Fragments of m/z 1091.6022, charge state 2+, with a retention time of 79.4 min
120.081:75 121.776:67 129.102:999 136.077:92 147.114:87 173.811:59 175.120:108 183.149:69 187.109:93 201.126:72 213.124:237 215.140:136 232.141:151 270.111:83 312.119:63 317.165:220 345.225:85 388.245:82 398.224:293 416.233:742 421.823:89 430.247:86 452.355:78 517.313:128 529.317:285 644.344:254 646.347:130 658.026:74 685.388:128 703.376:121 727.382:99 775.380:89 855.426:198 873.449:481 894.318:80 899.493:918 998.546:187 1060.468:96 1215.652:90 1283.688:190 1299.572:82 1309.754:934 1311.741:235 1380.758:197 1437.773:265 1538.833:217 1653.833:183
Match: GMKVIDTGAPLTVPVGEATLGR, 0.99
Mods: none
Elemental formula: C95H164N26O30S
Calculated mass: 2181.1827 Da
Precursor mass error: +3.3 ppm
Cleavages seen: 13 of 21
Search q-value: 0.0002
Residues whose order the peaks leave open: G1-K3, T7-A9, P10-V13, A18-T19
Labelled peaks: 175.120 is y1 | 232.141 is y2 | 345.225 is y3 | 517.313 is y5 | 646.347 is y6 | 703.376 is y7 | 899.493 is y9 | 1309.754 is y13 | 1538.833 is y16 | 317.165 is b3 | 416.233 is b4 | 529.317 is b5 | 644.344 is b6 | 873.449 is b9 | 1283.688 is b13 | 1380.758 is b14 | 398.224 is b4-H2O | 727.382 is b7-H2O | 215.140 is int(LT)

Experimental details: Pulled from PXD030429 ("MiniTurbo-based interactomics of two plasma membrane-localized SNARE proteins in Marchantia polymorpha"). The sample is from Marchantia polymorpha. The enzyme used for digestion was trypsin. Mass spectrometer Q Exactive, fragmentation HCD.